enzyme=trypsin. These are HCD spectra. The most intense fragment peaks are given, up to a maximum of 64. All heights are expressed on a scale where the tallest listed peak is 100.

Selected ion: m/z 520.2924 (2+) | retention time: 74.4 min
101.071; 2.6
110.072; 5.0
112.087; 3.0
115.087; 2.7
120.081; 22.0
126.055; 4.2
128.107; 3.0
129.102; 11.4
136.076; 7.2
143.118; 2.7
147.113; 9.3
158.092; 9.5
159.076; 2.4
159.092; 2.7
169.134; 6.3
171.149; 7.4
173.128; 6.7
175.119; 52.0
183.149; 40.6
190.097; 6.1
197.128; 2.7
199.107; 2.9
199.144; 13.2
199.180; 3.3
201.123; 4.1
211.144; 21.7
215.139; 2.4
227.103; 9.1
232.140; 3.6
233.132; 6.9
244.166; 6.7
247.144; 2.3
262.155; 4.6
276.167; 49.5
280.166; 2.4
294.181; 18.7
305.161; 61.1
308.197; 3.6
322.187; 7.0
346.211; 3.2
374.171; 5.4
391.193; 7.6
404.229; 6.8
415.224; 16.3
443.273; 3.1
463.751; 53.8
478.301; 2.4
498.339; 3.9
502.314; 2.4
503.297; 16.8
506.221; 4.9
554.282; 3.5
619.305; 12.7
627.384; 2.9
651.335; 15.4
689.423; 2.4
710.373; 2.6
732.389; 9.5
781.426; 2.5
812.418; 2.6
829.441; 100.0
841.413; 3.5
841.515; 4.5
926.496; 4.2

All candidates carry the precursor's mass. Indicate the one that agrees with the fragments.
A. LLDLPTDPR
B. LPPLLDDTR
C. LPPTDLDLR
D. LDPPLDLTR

B, which is LPPLLDDTR.

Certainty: 99%
Annotation: 112.087 immonium R-NH3, 158.092 y1-NH3, 175.119 y1, 183.149 a2, 211.144 b2, 276.167 y2, 308.197 b3, 374.171 y3-NH3, 391.193 y3, 415.224 y7++, 463.751 y8++, 506.221 y4, 554.282 PLLDD internal, 619.305 y5, 651.335 PPLLDD internal, 732.389 y6, 812.418 y7-NH3, 829.441 y7, 926.496 y8